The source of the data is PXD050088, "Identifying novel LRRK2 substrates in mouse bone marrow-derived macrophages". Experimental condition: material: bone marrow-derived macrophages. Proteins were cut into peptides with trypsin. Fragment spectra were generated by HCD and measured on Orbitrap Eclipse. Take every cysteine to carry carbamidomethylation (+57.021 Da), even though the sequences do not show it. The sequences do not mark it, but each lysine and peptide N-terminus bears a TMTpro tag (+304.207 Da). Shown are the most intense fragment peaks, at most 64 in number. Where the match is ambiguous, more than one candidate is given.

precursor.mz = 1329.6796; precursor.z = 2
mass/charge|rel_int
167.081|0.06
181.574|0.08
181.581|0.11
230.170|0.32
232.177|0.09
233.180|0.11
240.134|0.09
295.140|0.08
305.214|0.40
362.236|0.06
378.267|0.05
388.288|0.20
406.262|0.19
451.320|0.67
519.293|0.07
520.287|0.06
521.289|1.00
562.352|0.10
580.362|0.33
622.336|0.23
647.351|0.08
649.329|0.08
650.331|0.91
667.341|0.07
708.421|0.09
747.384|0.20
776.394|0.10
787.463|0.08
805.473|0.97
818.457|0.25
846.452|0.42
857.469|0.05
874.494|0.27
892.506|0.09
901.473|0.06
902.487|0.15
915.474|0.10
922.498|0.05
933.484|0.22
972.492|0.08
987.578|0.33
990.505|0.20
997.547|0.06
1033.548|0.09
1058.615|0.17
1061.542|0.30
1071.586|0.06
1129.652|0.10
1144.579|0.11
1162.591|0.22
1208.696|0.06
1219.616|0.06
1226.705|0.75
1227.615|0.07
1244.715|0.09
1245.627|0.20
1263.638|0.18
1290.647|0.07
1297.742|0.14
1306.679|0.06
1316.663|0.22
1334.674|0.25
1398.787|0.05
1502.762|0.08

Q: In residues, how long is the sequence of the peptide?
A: Length: 20 residues.

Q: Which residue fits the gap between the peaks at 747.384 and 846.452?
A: Subtraction gives 99.068, which matches the residue mass of valine (V) (99.068).

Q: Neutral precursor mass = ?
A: 2657.345 Da, i.e. (m/z − 1.00728) × 2.

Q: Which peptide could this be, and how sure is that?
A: TDEPVSGATTAPAALS(ph)PQEK
Conf.: 99%
Lower-ranked matches: none found

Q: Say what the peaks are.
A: {"521.29": "b2", "805.47": "y4", "650.33": "b3", "1226.71": "y9-H3PO4", "451.32": "y1", "846.45": "b5", "305.21": "cleaved tag", "987.58": "y6-H3PO4", "580.36": "y2", "1061.54": "b8", "874.49": "y5-H3PO4", "1334.67": "b11", "818.46": "a5", "622.34": "a3", "1162.59": "b9", "933.48": "b6", "1316.66": "b11-H2O", "990.51": "b7", "1245.63": "b10-H2O", "747.38": "b4", "406.26": "b1", "1263.64": "b10", "1058.62": "y7-H3PO4", "1297.74": "y10-H3PO4", "1144.58": "b9-H2O", "915.47": "b6-H2O", "562.35": "y2-H2O", "1129.65": "y8-H3PO4", "708.42": "y3", "240.13": "int. APA", "1033.55": "a8", "1502.76": "b13", "787.46": "y4-H2O", "972.49": "b7-H2O", "1306.68": "y9-H2O", "378.27": "a1", "1398.79": "y11-H3PO4"}

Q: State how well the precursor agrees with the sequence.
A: The mass error is 0.0 ppm, as the calculated m/z is 1329.6796.